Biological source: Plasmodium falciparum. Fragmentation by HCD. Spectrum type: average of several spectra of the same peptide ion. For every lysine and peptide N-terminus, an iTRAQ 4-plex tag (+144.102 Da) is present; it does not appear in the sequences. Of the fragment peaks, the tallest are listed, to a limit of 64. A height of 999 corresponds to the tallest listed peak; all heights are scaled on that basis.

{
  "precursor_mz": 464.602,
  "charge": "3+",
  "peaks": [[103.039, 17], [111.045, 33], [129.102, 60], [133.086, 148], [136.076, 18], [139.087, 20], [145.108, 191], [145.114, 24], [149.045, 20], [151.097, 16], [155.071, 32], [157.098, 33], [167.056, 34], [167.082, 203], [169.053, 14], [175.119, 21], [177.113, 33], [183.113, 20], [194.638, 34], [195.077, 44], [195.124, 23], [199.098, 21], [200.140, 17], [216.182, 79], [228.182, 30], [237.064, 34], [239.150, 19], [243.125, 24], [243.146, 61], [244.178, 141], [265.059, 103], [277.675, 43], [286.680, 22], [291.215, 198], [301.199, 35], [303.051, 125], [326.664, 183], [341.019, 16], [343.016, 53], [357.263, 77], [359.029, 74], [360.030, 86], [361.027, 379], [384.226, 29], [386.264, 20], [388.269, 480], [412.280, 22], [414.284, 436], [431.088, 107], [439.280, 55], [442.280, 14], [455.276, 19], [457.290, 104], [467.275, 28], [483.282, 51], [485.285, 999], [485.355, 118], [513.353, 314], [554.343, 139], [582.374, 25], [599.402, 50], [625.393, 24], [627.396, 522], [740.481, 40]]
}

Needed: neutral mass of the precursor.
From (m/z − 1.00728) × 3 we get 1390.784 Da.

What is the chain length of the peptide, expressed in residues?
10 amino acid residues.

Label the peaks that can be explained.
291.215  y1
388.269  y2
194.638  y2++
326.664  y4++
244.178  b1
357.263  b2
414.284  b3
513.353  b4
627.396  b5
740.481  b6
457.290  y3-H3PO4
554.343  y4-H3PO4
277.675  y4-H3PO4++
216.182  a1
485.355  a4
599.402  a5
129.102  internal GV-CO
157.098  internal GV
237.064  internal PS(ph)-CO
265.059  internal PS(ph)
384.226  internal LGVN
145.108  cleaved tag

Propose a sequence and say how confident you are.
VLGVNLPS(ph)PK, very high, 99%

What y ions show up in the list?
y1, y2 and y4.

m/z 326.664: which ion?
That's y4++ at m/z 326.664, in other words the last 4 residues (PSPK), charge 2+.